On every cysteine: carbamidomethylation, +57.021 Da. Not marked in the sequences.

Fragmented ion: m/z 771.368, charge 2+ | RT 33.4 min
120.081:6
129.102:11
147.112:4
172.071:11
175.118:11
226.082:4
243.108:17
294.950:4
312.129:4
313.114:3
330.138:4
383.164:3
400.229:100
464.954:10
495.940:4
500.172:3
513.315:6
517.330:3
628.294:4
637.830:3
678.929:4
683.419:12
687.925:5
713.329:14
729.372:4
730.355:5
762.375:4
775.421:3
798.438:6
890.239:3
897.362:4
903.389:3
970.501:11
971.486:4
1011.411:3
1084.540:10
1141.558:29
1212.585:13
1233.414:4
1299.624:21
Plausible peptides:
#1 NGASAGNGDDGLIPQR, 0.99
Modifications: none
Elemental formula: C61H100N22O25
Backbone bonds with an ion: 11 of 15
Residues the ladder does not order: N1-G2, G8-D9, G11-L12, P14-Q15
Peaks accounted for:
175.118 → y1+
400.229 → y3+
513.315 → y4+
683.419 → y6+
798.438 → y7+
970.501 → y9+
1084.540 → y10+
1141.558 → y11+
1212.585 → y12+
1299.624 → y13+
172.071 → b2+
243.108 → b3+
330.138 → b4+
226.082 → b3-NH3+
312.129 → b4-H2O+
313.114 → b4-NH3+
383.164 → b5-H2O+
1011.411 → b12-H2O+

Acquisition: The sample analysed here came from Homo sapiens. Fragmented by HCD.